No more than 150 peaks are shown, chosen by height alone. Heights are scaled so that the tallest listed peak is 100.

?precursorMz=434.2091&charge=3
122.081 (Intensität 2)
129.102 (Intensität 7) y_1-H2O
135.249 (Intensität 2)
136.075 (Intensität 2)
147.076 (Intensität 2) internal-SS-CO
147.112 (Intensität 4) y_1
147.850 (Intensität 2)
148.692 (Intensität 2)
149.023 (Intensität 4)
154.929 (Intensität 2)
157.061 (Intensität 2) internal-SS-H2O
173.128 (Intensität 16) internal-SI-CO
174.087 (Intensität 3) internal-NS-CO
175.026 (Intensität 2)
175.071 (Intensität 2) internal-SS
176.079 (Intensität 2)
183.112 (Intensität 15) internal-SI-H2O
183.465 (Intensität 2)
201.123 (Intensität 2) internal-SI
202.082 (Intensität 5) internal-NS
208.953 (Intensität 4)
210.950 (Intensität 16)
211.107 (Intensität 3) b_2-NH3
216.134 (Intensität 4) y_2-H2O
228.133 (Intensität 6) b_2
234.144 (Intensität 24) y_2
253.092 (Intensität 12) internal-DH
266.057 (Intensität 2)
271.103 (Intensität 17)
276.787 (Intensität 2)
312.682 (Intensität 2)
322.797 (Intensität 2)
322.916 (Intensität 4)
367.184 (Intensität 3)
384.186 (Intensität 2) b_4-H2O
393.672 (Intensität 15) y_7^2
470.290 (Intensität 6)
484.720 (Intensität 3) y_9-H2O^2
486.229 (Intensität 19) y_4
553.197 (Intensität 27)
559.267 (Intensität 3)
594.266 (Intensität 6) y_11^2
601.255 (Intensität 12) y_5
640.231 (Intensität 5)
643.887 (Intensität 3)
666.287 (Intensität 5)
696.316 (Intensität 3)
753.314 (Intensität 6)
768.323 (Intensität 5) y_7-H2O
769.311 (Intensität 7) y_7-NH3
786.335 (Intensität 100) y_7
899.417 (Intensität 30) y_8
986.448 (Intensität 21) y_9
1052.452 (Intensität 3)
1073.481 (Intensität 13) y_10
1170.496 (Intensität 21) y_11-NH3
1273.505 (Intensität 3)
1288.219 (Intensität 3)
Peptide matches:
* INSSIGQDHDSK (confidence 0.99)
Modified residues: none
Monoisotopic mass: 1299.6055 Da
Cleavages seen: 9 of 11
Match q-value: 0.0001
Measured neutral mass: 1299.605 Da
Residues the ladder does not order: G6-Q7, H9-D10

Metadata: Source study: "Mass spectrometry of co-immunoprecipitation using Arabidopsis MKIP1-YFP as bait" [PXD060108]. The sample under study is from Arabidopsis thaliana. Sample conditions: strain: Col-0; extract: anti-YFP co-immunoprecipitate. Protein digestion was performed with trypsin. Instrument = Q Exactive. Where isotope peaks gave a fragment's charge, it was converted to its singly charged m/z.